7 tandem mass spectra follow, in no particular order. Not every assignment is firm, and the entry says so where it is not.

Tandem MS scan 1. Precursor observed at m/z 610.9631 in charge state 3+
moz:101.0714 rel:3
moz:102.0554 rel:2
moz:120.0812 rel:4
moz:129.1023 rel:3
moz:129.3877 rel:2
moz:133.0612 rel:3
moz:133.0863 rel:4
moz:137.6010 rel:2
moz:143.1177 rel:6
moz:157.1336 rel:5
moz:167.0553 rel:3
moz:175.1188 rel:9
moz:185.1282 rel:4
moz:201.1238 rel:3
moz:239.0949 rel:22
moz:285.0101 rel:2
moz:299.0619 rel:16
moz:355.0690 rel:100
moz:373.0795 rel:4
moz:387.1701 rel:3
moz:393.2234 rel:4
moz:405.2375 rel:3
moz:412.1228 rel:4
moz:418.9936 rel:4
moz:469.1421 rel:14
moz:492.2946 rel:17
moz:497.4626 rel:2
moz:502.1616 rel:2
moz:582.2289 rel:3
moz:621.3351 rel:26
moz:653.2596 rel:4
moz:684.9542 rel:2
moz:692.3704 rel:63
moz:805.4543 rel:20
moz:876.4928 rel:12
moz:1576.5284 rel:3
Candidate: AVC(triox)M(ox)IANSTAIAEVFAR
Reliability: 0.85
Other contenders: other - 0.15
Elemental formula: C76H127N21O27S2
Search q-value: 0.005
From protein: Tubulin alpha chain (TB927.1.2340, Q4GYY5)
Organism: Trypanosoma brucei
Order not fixed by the main ion series: A1-M4, N7-T9, F15-A16
Fragment matches: y6 = 692.3704, y5 = 621.3351, y7 = 805.4543, y4 = 492.2946, b4 = 469.1421, y8 = 876.4928, y1 = 175.1188, a2 = 143.1177, internal IA-CO = 157.1336, F immonium = 120.0812, internal C(triox)M(ox)I = 412.1228, internal IA = 185.1282, b6 = 653.2596, y3 = 393.2234, b5 = 582.2289, E immonium = 102.0554

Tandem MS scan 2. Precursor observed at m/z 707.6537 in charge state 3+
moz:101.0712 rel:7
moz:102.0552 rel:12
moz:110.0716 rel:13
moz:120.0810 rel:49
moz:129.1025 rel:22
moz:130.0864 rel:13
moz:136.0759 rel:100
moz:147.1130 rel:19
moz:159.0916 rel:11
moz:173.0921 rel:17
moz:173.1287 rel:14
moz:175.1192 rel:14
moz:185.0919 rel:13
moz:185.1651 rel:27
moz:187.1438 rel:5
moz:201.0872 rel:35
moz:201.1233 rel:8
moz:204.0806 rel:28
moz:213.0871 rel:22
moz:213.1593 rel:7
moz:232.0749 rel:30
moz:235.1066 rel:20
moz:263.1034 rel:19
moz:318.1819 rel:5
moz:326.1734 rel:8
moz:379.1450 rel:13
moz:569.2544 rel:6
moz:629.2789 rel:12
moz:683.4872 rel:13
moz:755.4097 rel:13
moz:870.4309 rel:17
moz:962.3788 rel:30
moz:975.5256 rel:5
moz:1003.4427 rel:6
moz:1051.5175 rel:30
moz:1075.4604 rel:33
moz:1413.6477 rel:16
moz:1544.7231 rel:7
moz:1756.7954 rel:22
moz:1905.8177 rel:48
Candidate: AEYPDIGDAIISMDHEGMR selected as M+1
Reliability: 0.90
Elemental formula: C89H138N24O32S2
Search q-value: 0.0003
From protein: Protein MEMO1 (Tb10.70.1490, Q38B52)
Organism: Trypanosoma brucei
Order not fixed by the main ion series: A1-E2, P4-D5, I6-I10, S12-D14, H15-M18
Fragment matches: Y immonium = 136.0759, b2 = 201.0872, y9 = 1075.4604, y8 = 962.3788, y16 = 1756.7954, a2 = 173.0921, y13-H2O = 1413.6477, y1 = 175.1192, H immonium = 110.0716, y5 = 629.2789, E immonium = 102.0552, y14 = 1544.7231, internal PDIGDA = 569.2544

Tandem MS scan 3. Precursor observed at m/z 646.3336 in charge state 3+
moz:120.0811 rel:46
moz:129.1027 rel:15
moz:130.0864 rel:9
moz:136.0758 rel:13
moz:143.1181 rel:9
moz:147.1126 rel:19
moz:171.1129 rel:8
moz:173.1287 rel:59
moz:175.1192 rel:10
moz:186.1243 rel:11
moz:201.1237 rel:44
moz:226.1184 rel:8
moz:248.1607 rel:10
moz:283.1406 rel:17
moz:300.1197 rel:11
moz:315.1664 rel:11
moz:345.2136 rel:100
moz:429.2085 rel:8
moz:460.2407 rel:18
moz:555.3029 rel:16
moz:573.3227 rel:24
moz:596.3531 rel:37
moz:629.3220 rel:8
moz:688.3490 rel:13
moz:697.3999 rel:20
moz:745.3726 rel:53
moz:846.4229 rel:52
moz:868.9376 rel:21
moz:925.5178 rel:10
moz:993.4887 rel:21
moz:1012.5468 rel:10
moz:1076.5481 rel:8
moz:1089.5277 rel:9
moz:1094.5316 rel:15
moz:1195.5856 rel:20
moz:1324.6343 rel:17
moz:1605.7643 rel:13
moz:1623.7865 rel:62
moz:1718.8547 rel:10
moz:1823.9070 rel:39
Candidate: ISIGGK(cam)ETTFTGDIDPTK
Reliability: 0.70
Other contenders: other - 0.30
Fragment matches: y3 = 345.2136, y15 = 1623.7865, a2 = 173.1287, y7 = 745.3726, y8 = 846.4229, F immonium = 120.0811, b2 = 201.1237, y17 = 1823.9070, y5 = 573.3227, y16²⁺ = 868.9376, y9 = 993.4887, y11 = 1195.5856, y1 = 147.1126, y4 = 460.2407, y12 = 1324.6343, y10 = 1094.5316, y1-H2O = 129.1027, y6 = 688.3490, y15-H2O = 1605.7643, internal K(cam)E = 315.1664, y16-H2O = 1718.8547, y2 = 248.1607, y1-NH3 = 130.0864, internal IG-CO = 143.1181, internal IG = 171.1129, internal GGK(cam)E = 429.2085

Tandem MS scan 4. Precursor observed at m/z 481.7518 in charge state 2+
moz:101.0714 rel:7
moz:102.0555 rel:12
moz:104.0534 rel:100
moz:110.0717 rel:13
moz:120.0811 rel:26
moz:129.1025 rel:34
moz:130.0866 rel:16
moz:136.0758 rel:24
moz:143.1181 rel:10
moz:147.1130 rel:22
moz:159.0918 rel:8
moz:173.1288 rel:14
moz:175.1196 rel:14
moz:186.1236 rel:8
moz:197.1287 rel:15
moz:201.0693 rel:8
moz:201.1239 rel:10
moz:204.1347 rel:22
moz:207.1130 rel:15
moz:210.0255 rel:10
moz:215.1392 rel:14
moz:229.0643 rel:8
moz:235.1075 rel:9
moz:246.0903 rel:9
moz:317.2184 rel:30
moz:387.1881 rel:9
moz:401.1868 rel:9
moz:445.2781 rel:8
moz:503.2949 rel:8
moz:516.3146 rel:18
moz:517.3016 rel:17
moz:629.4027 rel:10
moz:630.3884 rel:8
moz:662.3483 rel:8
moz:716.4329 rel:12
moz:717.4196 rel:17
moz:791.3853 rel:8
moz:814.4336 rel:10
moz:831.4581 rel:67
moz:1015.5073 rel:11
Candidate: MNSLAQ(deam)LGK
Reliability: 0.30
Other contenders: MN(deam)SLAQLGK - 0.25; other - 0.45
Fragment matches under the best match: M immonium = 104.0534, y8 = 831.4581, y1-H2O = 129.1025, y3 = 317.2184, y1 = 147.1130, y2 = 204.1347, y5 = 517.3016, y7 = 717.4196, y1-NH3 = 130.0866, internal SL-CO = 173.1288, y8-NH3 = 814.4336, internal SL = 201.1239, b2 = 246.0903, b2-NH3 = 229.0643, y2-H2O = 186.1236, y6 = 630.3884

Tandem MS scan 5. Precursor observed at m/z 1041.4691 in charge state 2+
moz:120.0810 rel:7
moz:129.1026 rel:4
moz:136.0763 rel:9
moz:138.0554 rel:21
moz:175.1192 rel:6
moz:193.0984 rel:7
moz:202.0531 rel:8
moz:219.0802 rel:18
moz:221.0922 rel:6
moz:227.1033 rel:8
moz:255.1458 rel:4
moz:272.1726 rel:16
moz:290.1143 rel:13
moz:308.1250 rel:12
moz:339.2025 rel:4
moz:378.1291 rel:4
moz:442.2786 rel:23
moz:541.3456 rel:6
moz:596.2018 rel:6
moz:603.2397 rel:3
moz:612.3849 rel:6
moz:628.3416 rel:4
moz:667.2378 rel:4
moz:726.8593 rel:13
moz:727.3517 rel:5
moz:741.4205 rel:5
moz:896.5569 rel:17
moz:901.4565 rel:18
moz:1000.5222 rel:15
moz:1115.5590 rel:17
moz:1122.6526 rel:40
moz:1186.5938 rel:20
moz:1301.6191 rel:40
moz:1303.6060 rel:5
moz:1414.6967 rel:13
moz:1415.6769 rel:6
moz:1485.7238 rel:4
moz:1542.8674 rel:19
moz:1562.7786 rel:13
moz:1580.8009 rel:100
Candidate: AM(ox)FDDALDADVC(cam)EAVGLPR selected as M+1
Reliability: 0.99
Elemental formula: C87H137N23O32S2
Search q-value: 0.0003
From protein: Flagellar attachment zone protein 1 conserved domain-containing protein (1F7.250, Q586D0)
Organism: Trypanosoma brucei
Order not fixed by the main ion series: A1-M2, F3-D5, G16-L17
Fragment matches: y12 = 1301.6191, y4 = 442.2786, y11 = 1186.5938, b2 = 219.0802, y8 = 901.4565, y10 = 1115.5590, y2 = 272.1726, y9 = 1000.5222, y13 = 1414.6967, F immonium = 120.0810, y5 = 541.3456, y1 = 175.1192, y6 = 612.3849, b5 = 596.2018, y7 = 741.4205, y14 = 1485.7238, b6 = 667.2378, internal FDD = 378.1291, y2-NH3 = 255.1458, b6-CH4SO = 603.2397

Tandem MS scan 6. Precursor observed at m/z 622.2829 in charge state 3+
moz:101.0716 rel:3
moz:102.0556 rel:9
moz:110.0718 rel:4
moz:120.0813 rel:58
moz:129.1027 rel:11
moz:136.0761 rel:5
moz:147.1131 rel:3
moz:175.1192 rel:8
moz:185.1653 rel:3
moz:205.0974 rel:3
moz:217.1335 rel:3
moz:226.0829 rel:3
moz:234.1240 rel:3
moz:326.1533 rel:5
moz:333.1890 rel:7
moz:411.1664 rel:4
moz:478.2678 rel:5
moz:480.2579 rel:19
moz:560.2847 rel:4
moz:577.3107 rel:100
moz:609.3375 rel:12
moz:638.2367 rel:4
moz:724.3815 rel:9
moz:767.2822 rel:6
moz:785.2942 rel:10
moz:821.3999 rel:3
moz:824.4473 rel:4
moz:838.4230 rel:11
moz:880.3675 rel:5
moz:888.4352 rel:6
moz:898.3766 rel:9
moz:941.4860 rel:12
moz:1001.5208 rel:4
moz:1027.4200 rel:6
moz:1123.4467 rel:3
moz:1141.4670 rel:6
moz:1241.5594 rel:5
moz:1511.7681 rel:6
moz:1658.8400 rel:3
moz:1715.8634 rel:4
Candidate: EDGD(-h2o)KEELENFPFSAR
Reliability: 0.45
Other contenders: ED(-h2o)GDKEELENFPFSAR - 0.40; other - 0.15
From protein: Sodium stibogluconate resistance protein (Tb07.27E10.660, Q57ZF5)
Organism: Trypanosoma brucei
Fragment matches under the best match: y5 = 577.3107, F immonium = 120.0813, y4 = 480.2579, y7 = 838.4230, b7 = 785.2942, a1 = 102.0556, b8 = 898.3766, y6 = 724.3815, y1 = 175.1192, y3 = 333.1890, b10 = 1141.4670, b9 = 1027.4200, b7-H2O = 767.2822, b8-H2O = 880.3675, y5-NH3 = 560.2847, b6-H2O = 638.2367, b10-H2O = 1123.4467, y7-NH3 = 821.3999

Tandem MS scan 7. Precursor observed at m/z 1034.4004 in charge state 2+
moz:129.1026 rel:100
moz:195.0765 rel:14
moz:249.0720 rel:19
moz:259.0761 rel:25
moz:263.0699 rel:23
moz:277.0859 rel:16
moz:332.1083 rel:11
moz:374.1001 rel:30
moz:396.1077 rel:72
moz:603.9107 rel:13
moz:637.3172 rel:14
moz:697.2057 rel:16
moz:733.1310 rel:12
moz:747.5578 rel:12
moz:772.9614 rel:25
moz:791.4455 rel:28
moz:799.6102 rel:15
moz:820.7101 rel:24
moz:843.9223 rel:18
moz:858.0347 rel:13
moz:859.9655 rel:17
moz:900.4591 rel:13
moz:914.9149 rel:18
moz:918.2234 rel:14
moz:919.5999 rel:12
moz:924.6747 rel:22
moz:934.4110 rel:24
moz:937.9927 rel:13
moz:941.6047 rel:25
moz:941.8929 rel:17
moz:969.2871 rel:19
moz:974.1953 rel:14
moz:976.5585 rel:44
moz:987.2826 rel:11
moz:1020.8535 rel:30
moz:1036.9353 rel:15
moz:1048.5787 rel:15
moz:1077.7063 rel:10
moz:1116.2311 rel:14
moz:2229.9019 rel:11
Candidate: ETKPETGGGEGAGEDGAEM(ox)DD
Reliability: 0.50
Other contenders: other - 0.50
Fragment matches: y3 = 396.1077, y2 = 249.0720, y3-CH4SO = 332.1083

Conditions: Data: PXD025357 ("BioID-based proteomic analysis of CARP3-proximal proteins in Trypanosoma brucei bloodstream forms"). Taxon: Trypanosoma brucei. The study asks which proteins lie close to the flagellar tip protein CARP3, which is needed for social motility and tsetse fly salivary gland colonization in Trypanosoma brucei. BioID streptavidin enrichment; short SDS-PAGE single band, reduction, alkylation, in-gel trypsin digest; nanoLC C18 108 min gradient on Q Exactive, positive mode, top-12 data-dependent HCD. Proteins were proteolysed with trypsin. Spectrometer: Q Exactive. Multiply charged fragments may be listed at their singly charged m/z, since the data were charge-deconvoluted.